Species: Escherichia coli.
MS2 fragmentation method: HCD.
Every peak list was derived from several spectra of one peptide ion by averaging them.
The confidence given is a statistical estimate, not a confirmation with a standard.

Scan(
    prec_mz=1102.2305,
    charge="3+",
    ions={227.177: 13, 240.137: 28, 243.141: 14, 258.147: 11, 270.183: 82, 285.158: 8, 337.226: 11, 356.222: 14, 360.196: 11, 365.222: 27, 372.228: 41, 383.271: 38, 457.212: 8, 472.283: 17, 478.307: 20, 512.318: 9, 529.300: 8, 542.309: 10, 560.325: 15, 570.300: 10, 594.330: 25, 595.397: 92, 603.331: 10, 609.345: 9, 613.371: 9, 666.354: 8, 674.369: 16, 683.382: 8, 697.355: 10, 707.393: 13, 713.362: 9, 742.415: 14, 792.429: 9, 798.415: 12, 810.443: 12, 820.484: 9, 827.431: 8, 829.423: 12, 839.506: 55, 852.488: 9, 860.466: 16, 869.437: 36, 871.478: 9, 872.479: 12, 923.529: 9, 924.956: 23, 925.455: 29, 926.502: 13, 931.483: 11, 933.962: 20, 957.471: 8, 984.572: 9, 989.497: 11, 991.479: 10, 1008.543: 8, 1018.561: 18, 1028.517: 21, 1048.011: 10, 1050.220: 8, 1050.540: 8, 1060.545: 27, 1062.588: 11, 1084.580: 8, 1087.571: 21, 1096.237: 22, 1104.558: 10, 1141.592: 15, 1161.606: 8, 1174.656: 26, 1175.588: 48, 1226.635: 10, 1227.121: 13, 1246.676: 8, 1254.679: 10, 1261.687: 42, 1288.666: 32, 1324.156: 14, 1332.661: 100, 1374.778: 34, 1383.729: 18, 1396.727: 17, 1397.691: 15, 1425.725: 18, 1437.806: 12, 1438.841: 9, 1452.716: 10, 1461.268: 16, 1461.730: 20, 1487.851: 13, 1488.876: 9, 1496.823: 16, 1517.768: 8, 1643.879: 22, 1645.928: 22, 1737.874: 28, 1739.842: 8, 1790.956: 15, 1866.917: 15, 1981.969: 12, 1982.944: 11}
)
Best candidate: LLLEK[Carboxy]PDMLLLDEPTNHLDAESVAWLER
P(correct): 0.99
Alternatives: n/a
Monoisotopic mass: 3303.6697 Da
Share of listed intensity explained: 36%
Stretches of unproven order: L3-K5, P6-D7, M8-L9, P14-N16, S22-V23, W25-R28
Annotation: 603.331 is y4, 674.369 is y5, 860.466 is y7, 989.497 is y8, 1060.545 is y9, 1175.588 is y10, 1288.666 is y11, 1425.725 is y12, 713.362 is y12 2+, 1737.874 is y15, 869.437 is y15 2+, 1866.917 is y16, 933.962 is y16 2+, 1981.969 is y17, 991.479 is y17 2+, 1048.011 is y18 2+, 1104.558 is y19 2+, 1226.635 is y21 2+, 1332.661 is y23 2+, 227.177 is b2, 924.956 is y16-H2O 2+, 925.455 is y16-NH3 2+, 1324.156 is y23-NH3 2+, 931.483 is b16-H2O 2+, 1096.237 is prec-H2O 3+, 240.137 is int(SVA-H2O), 258.147 is int(SVA), 356.222 is int(LLE), 457.212 is int(PDML), 570.300 is int(PDMLL), 683.382 is int(PDMLLL), 1227.121 is y21 2+ iso1, 1982.944 is y17 iso1